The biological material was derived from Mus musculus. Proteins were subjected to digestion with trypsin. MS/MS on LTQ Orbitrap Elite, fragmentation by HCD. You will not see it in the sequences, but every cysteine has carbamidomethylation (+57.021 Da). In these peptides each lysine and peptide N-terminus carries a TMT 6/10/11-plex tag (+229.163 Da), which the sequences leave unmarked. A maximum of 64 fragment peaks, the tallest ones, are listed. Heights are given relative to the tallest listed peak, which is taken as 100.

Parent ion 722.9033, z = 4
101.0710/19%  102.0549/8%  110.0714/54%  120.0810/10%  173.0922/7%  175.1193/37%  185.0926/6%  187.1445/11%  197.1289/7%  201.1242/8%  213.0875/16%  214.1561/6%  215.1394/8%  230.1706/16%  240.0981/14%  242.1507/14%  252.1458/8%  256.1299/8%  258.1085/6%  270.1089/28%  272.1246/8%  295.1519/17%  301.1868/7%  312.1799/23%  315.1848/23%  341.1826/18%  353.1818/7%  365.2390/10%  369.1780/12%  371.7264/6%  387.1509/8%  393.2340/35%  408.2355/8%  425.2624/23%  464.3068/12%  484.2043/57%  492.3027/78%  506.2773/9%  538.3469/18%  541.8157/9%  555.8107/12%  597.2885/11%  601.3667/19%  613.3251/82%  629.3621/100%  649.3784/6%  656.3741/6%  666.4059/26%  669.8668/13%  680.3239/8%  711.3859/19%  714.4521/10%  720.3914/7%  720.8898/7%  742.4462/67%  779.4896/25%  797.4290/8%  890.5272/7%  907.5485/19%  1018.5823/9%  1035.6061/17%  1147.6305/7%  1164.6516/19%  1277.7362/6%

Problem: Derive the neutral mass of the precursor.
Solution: 2887.584 Da = 4 × (m/z − 1.00728).

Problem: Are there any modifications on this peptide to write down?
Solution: No, nothing to report.

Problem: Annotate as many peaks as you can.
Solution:
- 175.1193: y1 +R
- 312.1799: y2 +H
- 425.2624: y3 +I
- 538.3469: y4 +I
- 666.4059: y5 +Q
- 779.4896: y6 +L
- 907.5485: y7 +Q
- 1035.6061: y8 +Q
- 1164.6516: y9 +E
- 1277.7362: y10 +I
- 393.2340: b1 +Y
- 492.3027: b2 +V
- 629.3621: b3 +H
- 315.1848: b3²⁺
- 742.4462: b4 +I
- 371.7264: b4²⁺
- 506.2773: b7²⁺ +PDG
- 555.8107: b8²⁺ +V
- 613.3251: b9²⁺ +D
- 669.8668: b10²⁺ +I
- 720.3914: b11²⁺ +T
- 295.1519: y2-NH3
- 408.2355: y3-NH3
- 649.3784: y5-NH3
- 890.5272: y7-NH3
- 1018.5823: y8-NH3
- 1147.6305: y9-NH3
- 711.3859: b11-H2O²⁺
- 797.4290: b13-H2O²⁺
- 365.2390: a1
- 464.3068: a2
- 601.3667: a3
- 714.4521: a4
- 173.0922: TA internal
- 185.0926: PD-CO internal
- 187.1445: IT-CO internal
- 197.1289: IT-H2O internal
- 213.0875: PD internal
- 214.1561: QL-CO internal
- 215.1394: IT internal
- 240.0981: EQ-H2O internal
- 242.1507: QL internal
- 258.1085: EQ internal
- 270.1089: PDG internal
- 272.1246: DGV internal
- 369.1780: PDGV internal
- 387.1509: DGVD internal
- 484.2043: PDGVD internal
- 597.2885: PDGVDI internal
- 101.0710: immonium Q
- 102.0549: immonium E
- 110.0714: immonium H
- 230.1706: intact tag
- 720.8898: b11²⁺+i

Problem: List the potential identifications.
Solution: YVHIPDGVDITATIEQQLQIIHR
Estimated probability: 99%

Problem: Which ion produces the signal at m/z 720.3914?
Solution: m/z 720.3914 corresponds to b11²⁺, i.e. the first 11 residues (YVHIPDGVDIT), charge 2+.